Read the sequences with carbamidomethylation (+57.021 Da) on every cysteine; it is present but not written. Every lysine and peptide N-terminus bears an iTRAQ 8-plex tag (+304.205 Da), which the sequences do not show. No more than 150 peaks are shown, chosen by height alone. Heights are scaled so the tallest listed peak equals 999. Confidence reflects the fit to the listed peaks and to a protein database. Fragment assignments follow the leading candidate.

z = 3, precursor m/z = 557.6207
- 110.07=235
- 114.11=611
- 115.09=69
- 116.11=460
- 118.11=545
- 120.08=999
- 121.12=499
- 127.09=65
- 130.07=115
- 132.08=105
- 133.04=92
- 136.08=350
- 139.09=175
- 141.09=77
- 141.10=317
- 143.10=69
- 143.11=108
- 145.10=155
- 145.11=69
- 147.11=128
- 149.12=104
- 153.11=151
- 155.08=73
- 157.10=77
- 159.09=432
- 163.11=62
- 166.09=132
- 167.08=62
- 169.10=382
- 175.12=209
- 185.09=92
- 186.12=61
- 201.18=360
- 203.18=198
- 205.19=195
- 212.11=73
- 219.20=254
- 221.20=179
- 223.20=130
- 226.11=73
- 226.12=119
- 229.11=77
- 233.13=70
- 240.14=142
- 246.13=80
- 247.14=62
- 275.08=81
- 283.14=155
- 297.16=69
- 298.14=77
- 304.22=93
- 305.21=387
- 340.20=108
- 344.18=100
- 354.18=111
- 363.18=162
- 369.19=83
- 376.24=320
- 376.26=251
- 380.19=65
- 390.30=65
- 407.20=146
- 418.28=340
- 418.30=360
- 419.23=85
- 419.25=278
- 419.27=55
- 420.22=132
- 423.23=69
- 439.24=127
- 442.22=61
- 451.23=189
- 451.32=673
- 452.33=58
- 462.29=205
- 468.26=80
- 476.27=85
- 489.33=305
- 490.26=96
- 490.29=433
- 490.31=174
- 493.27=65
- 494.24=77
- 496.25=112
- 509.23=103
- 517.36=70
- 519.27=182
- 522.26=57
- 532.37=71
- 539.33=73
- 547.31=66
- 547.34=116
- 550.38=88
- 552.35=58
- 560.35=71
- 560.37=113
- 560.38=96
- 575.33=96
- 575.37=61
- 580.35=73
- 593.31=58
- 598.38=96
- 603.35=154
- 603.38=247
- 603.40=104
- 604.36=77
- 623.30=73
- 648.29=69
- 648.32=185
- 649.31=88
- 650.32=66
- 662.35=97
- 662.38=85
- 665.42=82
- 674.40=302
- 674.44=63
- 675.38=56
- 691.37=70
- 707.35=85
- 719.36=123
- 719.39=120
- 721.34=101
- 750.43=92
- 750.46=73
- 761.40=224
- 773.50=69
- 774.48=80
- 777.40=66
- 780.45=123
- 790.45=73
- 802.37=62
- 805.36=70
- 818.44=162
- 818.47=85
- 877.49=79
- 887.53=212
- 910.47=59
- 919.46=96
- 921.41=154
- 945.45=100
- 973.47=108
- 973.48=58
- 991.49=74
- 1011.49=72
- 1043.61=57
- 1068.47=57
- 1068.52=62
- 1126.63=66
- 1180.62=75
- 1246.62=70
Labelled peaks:
175.12 y1 +R
519.27 y4 +SAW
648.32 y5 +E
761.40 y6 +L
921.41 y7 +C
1068.47 y8 +F
419.25 b1 +N
490.29 b2 +A
603.38 b3 +L
750.43 b4 +F
910.47 b5 +C
344.18 y2-NH3
462.29 a2
133.04 Imm-C(cam)
159.09 Imm-W
305.21 whole tag
114.11 tag reporter
116.11 tag reporter
118.11 tag reporter
121.12 tag reporter
649.31 y5 M+1
650.32 y5 M+2
Sequence: NALFCLESAWR
Posterior probability: 90%
Alternatives: n/a
Monoisotopic mass: 1669.8553 Da | Mass error: -9.0 ppm | Bond coverage: 8 of 10 | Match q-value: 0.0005 | Measured neutral mass: 1669.840 Da | Order not fixed by the main ion series: S8-W10

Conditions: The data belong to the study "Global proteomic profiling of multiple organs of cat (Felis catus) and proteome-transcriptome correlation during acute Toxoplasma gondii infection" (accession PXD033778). This one is from Felis catus. Protease for the digest: trypsin. Instrument used: TripleTOF 5600.